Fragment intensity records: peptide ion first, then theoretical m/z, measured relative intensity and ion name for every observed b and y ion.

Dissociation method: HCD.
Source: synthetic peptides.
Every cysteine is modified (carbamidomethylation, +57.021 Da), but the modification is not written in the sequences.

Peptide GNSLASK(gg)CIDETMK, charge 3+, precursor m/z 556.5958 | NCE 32
[147.113, 41] <y1> / [172.072, 53] <b2> / [259.104, 26] <b3> / [278.153, 22] <y2> / [372.188, 5] <b4> /
[379.201, 25] <y3> / [508.244, 35] <y4> / [569.765, 41] <y8(2+)> / [613.281, 49] <y9(2+)> / [623.271, 94] <y5> /
[648.800, 51] <y10(2+)> / [705.342, 7] <y11(2+)> / [736.355, 61] <y6> / [896.385, 100] <y7> / [1138.523, 12] <y8> /
[1225.555, 14] <y9> / [1296.592, 6] <y10>

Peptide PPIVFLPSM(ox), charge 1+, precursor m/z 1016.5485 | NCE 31
[195.113, 4] <b2> / [253.085, 3] <y2> / [308.197, 40] <b3> / [350.138, 30] <y3> / [407.265, 60] <b4> /
[463.222, 9] <y4> / [554.334, 72] <b5> / [667.418, 100] <b6> / [764.471, 3] <b7> / [851.503, 4] <b8>

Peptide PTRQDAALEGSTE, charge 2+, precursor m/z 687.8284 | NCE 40
[148.060, 49] <y1> / [199.108, 3] <b2> / [249.108, 53] <y2> / [335.169, 19] <b6(2+)> / [336.140, 2] <y3> /
[355.209, 16] <b3> / [370.688, 19] <b7(2+)> / [427.230, 4] <b8(2+)> / [483.267, 5] <b4> / [491.751, 3] <b9(2+)> /
[520.262, 1] <b10(2+)> / [598.294, 56] <b5> / [635.288, 1] <y6> / [669.331, 33] <b6> / [706.325, 2] <y7> /
[740.369, 100] <b7> / [853.453, 39] <b8> / [982.495, 25] <b9> / [1039.517, 18] <b10> / [1126.549, 3] <b11> /
[1277.597, 1] <y12>

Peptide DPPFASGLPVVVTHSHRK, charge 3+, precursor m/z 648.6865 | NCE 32
[147.113, 4] <y1> / [213.087, 40] <b2> / [303.214, 2] <y2> / [310.140, 24] <b3> / [383.209, 5] <y6(2+)> /
[432.744, 2] <y7(2+)> / [440.273, 4] <y3> / [457.208, 10] <b4> / [482.278, 9] <y8(2+)> / [527.305, 13] <y4> /
[528.245, 6] <b5> / [580.338, 62] <y10(2+)> / [615.277, 2] <b6> / [636.880, 5] <y11(2+)> / [664.364, 18] <y5> /
[665.391, 18] <y12(2+)> / [708.907, 42] <y13(2+)> / [744.426, 44] <y14(2+)> / [765.411, 27] <y6> / [785.383, 5] <b8> /
[817.960, 30] <y15(2+)> / [864.480, 20] <y7> / [866.486, 100] <y16(2+)> / [963.548, 12] <y8> / [1062.617, 6] <y9> /
[1159.669, 67] <y10> / [1329.775, 2] <y12> / [1487.844, 1] <y14>

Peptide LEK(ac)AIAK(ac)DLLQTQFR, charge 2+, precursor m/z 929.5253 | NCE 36
[175.119, 15] <y1> / [243.134, 11] <b2> / [322.187, 11] <y2> / [413.239, 71] <b3> / [450.246, 9] <y3> /
[484.277, 35] <b4> / [551.294, 26] <y4> / [597.361, 6] <b5> / [654.382, 3] <b11(2+)> / [668.398, 2] <b6> /
[679.352, 27] <y5> / [792.436, 24] <y6> / [905.520, 52] <y7> / [953.530, 1] <b8> / [1020.547, 48] <y8> /
[1190.653, 48] <y9> / [1261.690, 100] <y10> / [1374.774, 44] <y11> / [1445.811, 29] <y12> / [1615.917, 4] <y13>

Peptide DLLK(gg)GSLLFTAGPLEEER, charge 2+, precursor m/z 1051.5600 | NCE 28
[175.119, 8] <y1> / [229.118, 24] <b2> / [304.162, 10] <y2> / [342.202, 16] <b3> / [433.204, 10] <y3> /
[562.247, 8] <y4> / [584.340, 32] <b4> / [641.362, 9] <b5> / [675.331, 2] <y5> / [728.394, 9] <b6> /
[772.384, 26] <y6> / [829.405, 79] <y7> / [841.478, 24] <b7> / [880.963, 54] <y15(2+)> / [900.442, 48] <y8> /
[937.505, 26] <y16(2+)> / [954.562, 30] <b8> / [994.047, 6] <y17(2+)> / [1001.490, 80] <y9> / [1101.630, 23] <b9> /
[1148.558, 100] <y10> / [1202.678, 11] <b10> / [1261.642, 68] <y11> / [1273.715, 17] <b11> / [1330.737, 6] <b12> /
[1374.726, 26] <y12> / [1461.758, 27] <y13> / [1518.780, 99] <y14> / [1669.916, 3] <b15> / [1760.918, 7] <y15>